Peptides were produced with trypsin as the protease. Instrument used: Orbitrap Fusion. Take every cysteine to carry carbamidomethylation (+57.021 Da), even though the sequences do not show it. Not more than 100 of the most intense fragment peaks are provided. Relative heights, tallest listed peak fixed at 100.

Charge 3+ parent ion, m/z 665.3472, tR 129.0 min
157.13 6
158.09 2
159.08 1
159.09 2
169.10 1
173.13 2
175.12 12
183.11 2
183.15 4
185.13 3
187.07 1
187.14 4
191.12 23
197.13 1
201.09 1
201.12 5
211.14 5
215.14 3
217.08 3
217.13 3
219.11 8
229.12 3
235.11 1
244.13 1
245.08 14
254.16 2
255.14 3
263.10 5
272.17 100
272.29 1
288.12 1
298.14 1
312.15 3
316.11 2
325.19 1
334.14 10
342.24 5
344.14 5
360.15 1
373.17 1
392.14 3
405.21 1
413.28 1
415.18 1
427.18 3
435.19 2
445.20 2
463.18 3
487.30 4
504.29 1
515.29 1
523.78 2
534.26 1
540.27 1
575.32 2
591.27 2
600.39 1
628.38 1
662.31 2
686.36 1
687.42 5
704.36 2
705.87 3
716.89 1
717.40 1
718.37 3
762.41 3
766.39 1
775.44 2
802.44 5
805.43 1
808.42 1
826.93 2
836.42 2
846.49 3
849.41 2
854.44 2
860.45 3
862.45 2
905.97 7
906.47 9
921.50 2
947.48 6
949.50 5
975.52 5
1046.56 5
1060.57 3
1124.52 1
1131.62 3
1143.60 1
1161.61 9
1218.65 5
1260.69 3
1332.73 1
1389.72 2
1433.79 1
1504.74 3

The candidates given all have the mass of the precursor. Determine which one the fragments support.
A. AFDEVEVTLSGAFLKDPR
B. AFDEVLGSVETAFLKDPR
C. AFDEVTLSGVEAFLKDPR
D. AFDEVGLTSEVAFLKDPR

Answer: C
Matched ions (b and y): 10 for A, 10 for B, 13 for C and 11 for D.

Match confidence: almost certain
What each peak is: 158.09 y1-NH3, 173.13 VT-CO internal, 175.12 y1, 183.11 VT-H2O internal, 187.14 TL-CO internal, 191.12 a2, 197.13 TL-H2O internal, 201.09 EA internal, 201.12 VT internal, 215.14 TL internal, 217.08 DE-CO internal, 219.11 b2, 229.12 EV internal, 235.11 FD-CO internal, 244.13 KD internal, 245.08 DE internal, 255.14 y2-NH3, 263.10 FD internal, 272.17 y2, 334.14 b3, 344.14 DEV internal, 373.17 SGVE internal, 392.14 FDE internal, 435.19 a4, 463.18 b4, 515.29 y4, 628.38 y5, 716.89 y13++, 717.40 y13++ isotope, 775.44 y6, 846.49 y7, 975.52 y8, 1131.62 y10, 1218.65 y11